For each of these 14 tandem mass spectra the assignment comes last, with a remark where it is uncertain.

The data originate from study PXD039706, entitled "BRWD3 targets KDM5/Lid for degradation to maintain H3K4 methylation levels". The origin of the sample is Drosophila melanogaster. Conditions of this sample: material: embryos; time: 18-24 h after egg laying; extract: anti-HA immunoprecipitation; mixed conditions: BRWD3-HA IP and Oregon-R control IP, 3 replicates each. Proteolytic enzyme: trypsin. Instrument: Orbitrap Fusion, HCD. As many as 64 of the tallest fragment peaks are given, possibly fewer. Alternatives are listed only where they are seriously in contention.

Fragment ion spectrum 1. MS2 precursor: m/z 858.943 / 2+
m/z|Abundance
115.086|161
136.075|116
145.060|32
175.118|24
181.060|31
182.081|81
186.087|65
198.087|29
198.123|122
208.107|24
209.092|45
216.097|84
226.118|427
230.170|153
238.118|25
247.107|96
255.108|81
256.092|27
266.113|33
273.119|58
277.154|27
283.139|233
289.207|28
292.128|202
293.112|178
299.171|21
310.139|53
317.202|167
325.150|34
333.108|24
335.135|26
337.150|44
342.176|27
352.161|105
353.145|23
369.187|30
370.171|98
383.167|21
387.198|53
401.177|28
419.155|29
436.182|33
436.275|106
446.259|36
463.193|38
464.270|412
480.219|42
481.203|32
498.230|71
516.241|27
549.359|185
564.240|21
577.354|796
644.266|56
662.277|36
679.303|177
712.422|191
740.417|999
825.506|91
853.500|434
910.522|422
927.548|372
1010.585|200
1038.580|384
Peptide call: [+229.1629]-SFLYLGQPQGSQY
Match confidence: 99%
Competing matches: nothing close
Assignments: 136.08 is immonium Y, 145.06 is int. GS, 182.08 is y1, 186.09 is int. GQ, 198.09 is int. SQ-H2O, 198.12 is int. QP-CO, 216.10 is int. SQ, 226.12 is int. QP, 230.17 is tag ion, 255.11 is int. QGS-H2O, 273.12 is int. QGS, 277.15 is int. LY, 283.14 is int. GQP, 289.21 is a1, 292.13 is y2-H2O, 293.11 is y2-NH3, 299.17 is int. LGQ, 310.14 is y2, 317.20 is b1, 370.17 is int. PQGS, 401.18 is int. QGSQ, 436.18 is y4-H2O, 436.28 is a2, 446.26 is b2-H2O, 464.27 is b2, 498.23 is int. PQGSQ, 549.36 is a3, 564.24 is y5-H2O, 577.35 is b3, 662.28 is y6-NH3, 679.30 is y6, 712.42 is a4, 740.42 is b4, 825.51 is a5, 853.50 is b5, 910.52 is b6, 1010.59 is a7, 1038.58 is b7

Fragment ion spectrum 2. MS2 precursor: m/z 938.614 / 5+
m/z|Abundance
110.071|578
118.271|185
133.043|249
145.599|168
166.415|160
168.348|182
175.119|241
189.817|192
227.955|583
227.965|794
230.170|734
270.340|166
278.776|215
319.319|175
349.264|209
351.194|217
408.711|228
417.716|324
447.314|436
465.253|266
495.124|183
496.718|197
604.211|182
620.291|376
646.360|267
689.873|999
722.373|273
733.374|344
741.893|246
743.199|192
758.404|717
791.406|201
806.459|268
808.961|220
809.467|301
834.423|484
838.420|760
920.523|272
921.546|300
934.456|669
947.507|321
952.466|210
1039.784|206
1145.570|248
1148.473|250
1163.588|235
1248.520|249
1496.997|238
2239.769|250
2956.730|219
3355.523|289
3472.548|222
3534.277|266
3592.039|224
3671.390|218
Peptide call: [+229.1629]-ETC[+57.0215]LTLSEVC[+57.0215]DGHSDC[+57.0215]SDGSDETDLC[+57.0215]HSK[+229.1629]PDC[+57.0215]DAK[+229.1629] with an M+1 precursor
Match confidence: 90%
Competing matches: nothing close
Assignments: 110.07 is immonium H, 133.04 is immonium C(cam), 230.17 is tag ion, 447.31 is y2, 620.29 is b3, 646.36 is y7²⁺, 689.87 is y8²⁺, 722.37 is y4, 733.37 is b4, 758.40 is y9²⁺, 834.42 is b5, 838.42 is y10²⁺, 934.46 is y6, 947.51 is b6, 952.47 is y12²⁺, 1145.57 is b8-H2O, 1148.47 is b18²⁺, 1163.59 is b8

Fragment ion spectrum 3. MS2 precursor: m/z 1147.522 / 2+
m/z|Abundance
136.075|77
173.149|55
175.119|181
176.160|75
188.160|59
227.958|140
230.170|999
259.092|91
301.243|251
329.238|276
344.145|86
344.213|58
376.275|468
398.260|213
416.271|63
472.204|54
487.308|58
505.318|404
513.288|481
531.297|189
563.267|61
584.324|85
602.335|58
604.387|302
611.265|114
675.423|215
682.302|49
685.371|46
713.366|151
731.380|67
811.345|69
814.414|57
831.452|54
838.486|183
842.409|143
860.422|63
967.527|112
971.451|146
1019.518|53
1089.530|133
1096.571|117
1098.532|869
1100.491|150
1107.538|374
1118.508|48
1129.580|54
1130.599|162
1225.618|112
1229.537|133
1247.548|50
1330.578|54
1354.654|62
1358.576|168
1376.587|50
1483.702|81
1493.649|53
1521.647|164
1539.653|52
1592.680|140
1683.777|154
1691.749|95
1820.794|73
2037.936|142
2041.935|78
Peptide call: [+229.1629]-VS[+79.9663]DAEEEEEEYAVEK[+229.1629]
Match confidence: 95%
Competing matches: nothing close
Assignments: 136.08 is immonium Y, 230.17 is tag ion, 259.09 is int. EE, 301.24 is a1, 329.24 is b1, 376.28 is y1, 398.26 is b2-H3PO4, 487.31 is y2-H2O, 505.32 is y2, 513.29 is b3-H3PO4, 584.32 is b4-H3PO4, 604.39 is y3, 611.27 is b3, 675.42 is y4, 682.30 is b4, 713.37 is b5-H3PO4, 811.35 is b5, 838.49 is y5, 967.53 is y6, 971.45 is b7-H3PO4, 1096.57 is y7, 1098.53 is parent-H3PO4²⁺, 1100.49 is b8-H3PO4, 1225.62 is y8, 1229.54 is b9-H3PO4, 1354.65 is y9, 1358.58 is b10-H3PO4, 1483.70 is y10, 1521.65 is b11-H3PO4, 1592.68 is b12-H3PO4, 1683.78 is y12, 1691.75 is b13-H3PO4, 1820.79 is b14-H3PO4

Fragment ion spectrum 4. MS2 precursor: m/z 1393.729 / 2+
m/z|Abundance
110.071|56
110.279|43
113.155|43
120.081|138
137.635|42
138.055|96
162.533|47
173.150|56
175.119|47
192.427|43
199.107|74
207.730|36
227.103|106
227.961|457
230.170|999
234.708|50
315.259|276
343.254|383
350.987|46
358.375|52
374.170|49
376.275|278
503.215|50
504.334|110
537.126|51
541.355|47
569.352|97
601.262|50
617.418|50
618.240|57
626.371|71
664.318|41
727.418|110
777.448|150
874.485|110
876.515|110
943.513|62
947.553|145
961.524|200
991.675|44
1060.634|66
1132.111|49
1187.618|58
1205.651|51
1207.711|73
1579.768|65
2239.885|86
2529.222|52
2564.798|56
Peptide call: [+229.1629]-LPEGTFSPEFEDFIAVC[+57.0215]LQK[+229.1629] with an M+1 precursor
Match confidence: 99%
Competing matches: nothing close
Assignments: 120.08 is immonium F, 199.11 is int. PE-CO, 227.10 is int. PE, 230.17 is tag ion, 315.26 is a1, 343.25 is b1, 374.17 is int. PEF, 376.28 is y1, 503.22 is int. PEFE, 504.33 is y2, 541.36 is a3, 569.35 is b3, 617.42 is y3, 618.24 is int. PEFED, 626.37 is b4, 727.42 is b5, 777.45 is y4, 874.49 is b6, 876.52 is y5, 943.51 is b7-H2O, 947.55 is y6, 961.52 is b7, 1060.63 is y7, 1187.62 is b9, 1207.71 is y8

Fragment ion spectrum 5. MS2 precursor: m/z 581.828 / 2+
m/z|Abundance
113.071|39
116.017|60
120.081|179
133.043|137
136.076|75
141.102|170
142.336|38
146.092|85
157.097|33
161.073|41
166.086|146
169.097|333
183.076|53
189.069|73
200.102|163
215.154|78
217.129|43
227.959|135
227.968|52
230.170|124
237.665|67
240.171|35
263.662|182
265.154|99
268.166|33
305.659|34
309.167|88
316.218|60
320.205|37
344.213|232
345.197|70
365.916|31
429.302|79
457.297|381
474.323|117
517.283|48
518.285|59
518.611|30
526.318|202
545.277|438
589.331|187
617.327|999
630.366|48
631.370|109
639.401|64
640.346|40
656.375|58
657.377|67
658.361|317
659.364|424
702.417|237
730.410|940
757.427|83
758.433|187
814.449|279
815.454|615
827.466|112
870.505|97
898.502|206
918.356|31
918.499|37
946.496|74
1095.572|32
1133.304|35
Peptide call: [+229.1629]-NIC[+57.0215]LPAVF
Match confidence: 99%
Competing matches: nothing close
Assignments: 120.08 is immonium F, 133.04 is immonium C(cam), 166.09 is y1, 230.17 is tag ion, 265.15 is y2, 268.17 is int. PAV, 316.22 is a1, 344.21 is b1, 429.30 is a2, 457.30 is b2, 589.33 is a3, 617.33 is b3, 702.42 is a4, 730.41 is b4, 827.47 is b5, 870.51 is a6, 898.50 is b6

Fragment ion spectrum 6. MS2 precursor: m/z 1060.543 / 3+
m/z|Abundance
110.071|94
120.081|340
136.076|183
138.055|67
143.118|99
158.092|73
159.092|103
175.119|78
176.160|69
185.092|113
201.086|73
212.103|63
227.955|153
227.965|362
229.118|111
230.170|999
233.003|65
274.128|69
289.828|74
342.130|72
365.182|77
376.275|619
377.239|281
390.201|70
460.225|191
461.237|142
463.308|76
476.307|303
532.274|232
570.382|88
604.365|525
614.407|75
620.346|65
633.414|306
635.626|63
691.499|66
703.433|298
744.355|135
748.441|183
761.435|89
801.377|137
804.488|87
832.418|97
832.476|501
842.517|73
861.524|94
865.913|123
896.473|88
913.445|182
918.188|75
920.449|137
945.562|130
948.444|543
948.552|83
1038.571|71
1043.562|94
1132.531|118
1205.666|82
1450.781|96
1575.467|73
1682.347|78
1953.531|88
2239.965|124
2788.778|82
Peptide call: [+229.1629]-C[+57.0215]AAPDGFPSPTVNWMIQESIDGSIK[+229.1629] with an M+1 precursor
Match confidence: 85%
Competing matches: [+229.1629]-C[+57.0215]AAPDGFPSPTVN[+0.9840]WMIQESIDGSIK[+229.1629] - 15%
The extra dalton could be deamidation or an isotope peak.
Assignments for the first candidate: 120.08 is immonium F, 159.09 is immonium W, 230.17 is tag ion, 376.28 is y1, 390.20 is b1, 461.24 is b2, 532.27 is b3, 633.41 is y4, 744.36 is b5, 748.44 is y5, 801.38 is b6, 861.52 is y6, 920.45 is a7, 948.44 is b7, 948.55 is y7, 1132.53 is b9, 1205.67 is y9

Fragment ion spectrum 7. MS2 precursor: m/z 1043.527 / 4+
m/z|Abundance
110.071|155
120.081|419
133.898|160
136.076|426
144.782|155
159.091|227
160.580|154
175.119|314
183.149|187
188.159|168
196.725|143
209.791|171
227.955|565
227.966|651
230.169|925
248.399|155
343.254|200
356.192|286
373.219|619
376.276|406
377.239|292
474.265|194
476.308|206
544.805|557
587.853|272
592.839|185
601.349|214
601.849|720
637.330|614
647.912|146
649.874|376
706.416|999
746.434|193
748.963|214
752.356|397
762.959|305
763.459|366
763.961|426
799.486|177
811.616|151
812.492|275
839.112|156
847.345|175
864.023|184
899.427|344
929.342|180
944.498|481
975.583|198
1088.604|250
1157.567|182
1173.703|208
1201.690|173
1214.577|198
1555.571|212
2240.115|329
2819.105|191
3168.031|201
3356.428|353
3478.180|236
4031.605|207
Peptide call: [+229.1629]-RQELFANLPLLVTTNANNSGATNDGDGGSIFDYTPTR with an M+2 precursor
Match confidence: 85%
Competing matches: nothing close
Assignments: 120.08 is immonium F, 136.08 is immonium Y, 175.12 is y1, 230.17 is tag ion, 356.19 is y3-NH3, 373.22 is y3, 474.27 is y4, 544.81 is b7²⁺, 592.84 is b8-NH3²⁺, 601.35 is b8²⁺, 601.85 is b8²⁺ M+1, 637.33 is y5, 649.87 is b9²⁺, 706.42 is b10²⁺, 752.36 is y6, 762.96 is b11²⁺, 763.46 is b11²⁺ M+1, 763.96 is b11²⁺ M+2, 812.49 is b12²⁺, 899.43 is y7, 1088.60 is b7, 1201.69 is b8

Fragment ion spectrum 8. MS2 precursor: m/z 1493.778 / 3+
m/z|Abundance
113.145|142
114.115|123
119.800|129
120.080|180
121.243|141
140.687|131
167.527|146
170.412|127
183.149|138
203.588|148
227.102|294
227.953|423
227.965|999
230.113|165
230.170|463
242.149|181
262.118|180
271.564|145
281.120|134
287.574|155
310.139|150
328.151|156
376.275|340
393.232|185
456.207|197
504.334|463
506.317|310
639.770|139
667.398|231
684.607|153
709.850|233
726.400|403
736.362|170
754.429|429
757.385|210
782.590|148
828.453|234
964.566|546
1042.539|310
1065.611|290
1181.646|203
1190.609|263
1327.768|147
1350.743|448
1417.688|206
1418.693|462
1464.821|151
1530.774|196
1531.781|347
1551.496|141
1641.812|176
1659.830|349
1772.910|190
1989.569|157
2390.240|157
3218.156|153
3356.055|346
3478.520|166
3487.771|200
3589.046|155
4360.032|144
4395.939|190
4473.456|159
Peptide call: [+229.1629]-YIGYTTNFNN[+0.9840]IQIFPETQLGQLNDIGLDTPISYQK[+229.1629] with an M+1 precursor
Match confidence: 45%
Competing matches: [+229.1629]-YIGYTTNFN[+0.9840]NIQIFPETQLGQLNDIGLDTPISYQK[+229.1629] with an M+1 precursor - 20%; [+229.1629]-YIGYTTNFNNIQ[+0.9840]IFPETQLGQLNDIGLDTPISYQK[+229.1629] with an M+1 precursor - 15%; [+229.1629]-YIGYTTN[+0.9840]FNNIQIFPETQLGQLNDIGLDTPISYQK[+229.1629] with an M+1 precursor - 5%
Assignments for the first candidate: 120.08 is immonium F, 230.17 is tag ion, 310.14 is int. PET-H2O, 328.15 is int. PET, 376.28 is y1, 393.23 is b1, 456.21 is int. PETQ, 504.33 is y2, 506.32 is b2, 667.40 is y3, 726.40 is b4, 754.43 is y4, 964.57 is y6, 1042.54 is b7, 1065.61 is y7, 1350.74 is y10, 1418.69 is b10, 1641.81 is b12-H2O, 1659.83 is b12, 1772.91 is b13

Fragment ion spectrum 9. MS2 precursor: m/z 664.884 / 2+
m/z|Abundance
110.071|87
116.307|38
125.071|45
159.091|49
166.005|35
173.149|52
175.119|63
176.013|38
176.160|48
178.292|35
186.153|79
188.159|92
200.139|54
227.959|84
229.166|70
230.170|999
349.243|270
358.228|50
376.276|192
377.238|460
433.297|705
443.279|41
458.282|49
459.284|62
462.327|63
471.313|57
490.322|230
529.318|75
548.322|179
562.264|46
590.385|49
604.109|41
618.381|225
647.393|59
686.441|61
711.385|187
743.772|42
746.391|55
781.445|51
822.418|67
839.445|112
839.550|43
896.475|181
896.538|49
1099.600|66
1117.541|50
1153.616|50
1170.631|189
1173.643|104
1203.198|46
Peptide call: [+229.1629]-FIQYN[+0.9840]GK[+229.1629]
Match confidence: 99%
Competing matches: nothing close
Assignments: 230.17 is tag ion, 349.24 is a1, 376.28 is y1, 377.24 is b1, 433.30 is y2, 462.33 is a2, 490.32 is b2, 548.32 is y3, 590.39 is a3, 618.38 is b3, 711.39 is y4, 781.45 is b4, 822.42 is y5-NH3, 839.45 is y5, 896.48 is b5

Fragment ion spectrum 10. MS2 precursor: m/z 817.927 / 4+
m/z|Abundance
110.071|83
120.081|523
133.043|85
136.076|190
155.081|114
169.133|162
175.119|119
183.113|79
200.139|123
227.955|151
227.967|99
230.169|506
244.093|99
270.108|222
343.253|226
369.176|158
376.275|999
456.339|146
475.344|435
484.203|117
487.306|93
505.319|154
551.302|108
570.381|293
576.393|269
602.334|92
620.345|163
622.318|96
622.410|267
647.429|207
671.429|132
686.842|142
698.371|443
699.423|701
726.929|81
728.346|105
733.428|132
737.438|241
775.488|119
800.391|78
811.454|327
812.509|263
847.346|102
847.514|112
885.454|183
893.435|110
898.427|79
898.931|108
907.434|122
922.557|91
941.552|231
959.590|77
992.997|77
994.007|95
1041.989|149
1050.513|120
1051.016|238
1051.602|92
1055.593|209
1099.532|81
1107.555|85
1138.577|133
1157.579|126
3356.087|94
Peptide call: [+229.1629]-ILNELENIDDEC[+57.0215]EEK[+229.1629]DIDFVK[+229.1629] with an M+1 precursor
Match confidence: 99%
Competing matches: nothing close
Assignments: 120.08 is immonium F, 133.04 is immonium C(cam), 230.17 is tag ion, 244.09 is int. NE, 343.25 is b1, 376.28 is y1, 456.34 is b2, 475.34 is y2, 487.31 is int. EK[+229.1629], 570.38 is b3, 602.33 is int. EK[+229.1629]D, 622.41 is y3, 671.43 is a4, 699.42 is b4, 737.44 is y4, 812.51 is b5, 941.55 is b6, 993.00 is y12²⁺, 1050.51 is y13²⁺, 1051.02 is y13²⁺ M+1, 1055.59 is b7

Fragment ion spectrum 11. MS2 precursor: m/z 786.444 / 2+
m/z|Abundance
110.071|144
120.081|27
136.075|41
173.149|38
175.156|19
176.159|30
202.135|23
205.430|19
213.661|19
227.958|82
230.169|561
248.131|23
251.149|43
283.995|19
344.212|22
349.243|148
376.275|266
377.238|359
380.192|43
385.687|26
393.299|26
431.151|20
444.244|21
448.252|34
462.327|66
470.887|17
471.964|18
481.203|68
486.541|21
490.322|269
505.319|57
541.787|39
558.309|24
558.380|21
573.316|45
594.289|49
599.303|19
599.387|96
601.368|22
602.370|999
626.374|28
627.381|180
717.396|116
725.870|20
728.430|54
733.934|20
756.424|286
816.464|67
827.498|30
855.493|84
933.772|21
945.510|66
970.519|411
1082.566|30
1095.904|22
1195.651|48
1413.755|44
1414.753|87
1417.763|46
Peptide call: [+229.1629]-FLHEVDPEK[+229.1629]
Match confidence: 99%
Competing matches: nothing close
Assignments: 110.07 is immonium H, 120.08 is immonium F, 230.17 is tag ion, 251.15 is int. LH, 349.24 is a1, 376.28 is y1, 377.24 is b1, 380.19 is int. LHE, 462.33 is a2, 481.20 is int. HEVD, 490.32 is b2, 505.32 is y2, 541.79 is y7²⁺, 599.39 is a3, 602.37 is y3, 627.38 is b3, 717.40 is y4, 728.43 is a4, 756.42 is b4, 816.46 is y5, 827.50 is a5, 855.49 is b5, 945.51 is y6, 970.52 is b6, 1082.57 is y7, 1195.65 is y8

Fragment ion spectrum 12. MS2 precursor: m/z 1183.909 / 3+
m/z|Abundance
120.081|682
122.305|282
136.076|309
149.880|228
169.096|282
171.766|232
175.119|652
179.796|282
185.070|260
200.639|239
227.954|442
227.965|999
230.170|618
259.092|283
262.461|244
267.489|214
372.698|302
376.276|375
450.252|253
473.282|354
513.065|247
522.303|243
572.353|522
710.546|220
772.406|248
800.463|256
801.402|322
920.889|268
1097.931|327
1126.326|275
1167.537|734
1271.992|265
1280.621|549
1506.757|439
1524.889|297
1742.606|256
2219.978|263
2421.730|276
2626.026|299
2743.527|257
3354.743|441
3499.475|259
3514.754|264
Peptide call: [+229.1629]-YGQTTEEELFGNQQTSPAFDEFLDVLGQR with an M+1 precursor
Match confidence: 85%
Competing matches: nothing close
Assignments: 120.08 is immonium F, 136.08 is immonium Y, 175.12 is y1, 230.17 is tag ion, 450.25 is b2, 473.28 is y4, 572.35 is y5, 800.46 is y7, 1167.54 is b8, 1280.62 is b9, 1506.76 is y13

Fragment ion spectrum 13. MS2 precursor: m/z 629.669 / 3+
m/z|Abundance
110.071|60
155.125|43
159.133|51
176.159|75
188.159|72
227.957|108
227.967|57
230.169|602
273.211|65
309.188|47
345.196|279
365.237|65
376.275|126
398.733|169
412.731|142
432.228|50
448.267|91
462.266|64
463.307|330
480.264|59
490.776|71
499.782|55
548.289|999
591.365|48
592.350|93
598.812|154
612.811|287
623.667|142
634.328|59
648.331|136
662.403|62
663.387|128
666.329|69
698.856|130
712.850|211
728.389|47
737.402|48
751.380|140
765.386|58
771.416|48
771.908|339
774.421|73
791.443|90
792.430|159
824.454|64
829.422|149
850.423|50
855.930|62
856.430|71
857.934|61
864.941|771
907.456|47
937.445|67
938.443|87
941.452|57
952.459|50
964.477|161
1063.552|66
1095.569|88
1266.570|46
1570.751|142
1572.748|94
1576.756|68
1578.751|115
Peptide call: IGSMEFK[+229.1629]DSAESK[+229.1629]
Match confidence: 60%
Competing matches: nothing close
Assignments: 230.17 is tag ion, 376.28 is y1, 463.31 is y2, 592.35 is y3, 612.81 is b9²⁺, 623.67 is parent-H2O³⁺, 648.33 is b10²⁺, 663.39 is y4, 712.85 is b11²⁺

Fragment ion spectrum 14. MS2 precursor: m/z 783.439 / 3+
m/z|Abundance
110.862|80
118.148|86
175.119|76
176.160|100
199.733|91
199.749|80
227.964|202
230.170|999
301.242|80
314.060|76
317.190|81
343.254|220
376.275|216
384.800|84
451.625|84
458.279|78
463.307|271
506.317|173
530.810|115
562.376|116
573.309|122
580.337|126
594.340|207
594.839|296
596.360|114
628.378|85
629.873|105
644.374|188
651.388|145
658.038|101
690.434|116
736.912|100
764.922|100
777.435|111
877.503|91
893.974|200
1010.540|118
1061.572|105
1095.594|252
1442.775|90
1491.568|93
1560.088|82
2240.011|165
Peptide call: [+229.1629]-VEDK[+229.1629]EQVANGEQVSK[+229.1629] with an M+1 precursor
Match confidence: 80%
Competing matches: [+229.1629]-VEDK[+229.1629]EQ[+0.9840]VANGEQVSK[+229.1629] - 5%
The extra dalton could be deamidation or an isotope peak.
Assignments for the first candidate: 230.17 is tag ion, 301.24 is a1, 376.28 is y1, 458.28 is b2, 463.31 is y2, 562.38 is y3, 573.31 is b3, 594.34 is b6²⁺, 594.84 is b6²⁺ M+1, 690.43 is y4, 764.92 is b10²⁺, 777.44 is parent-NH3³⁺, 1061.57 is y8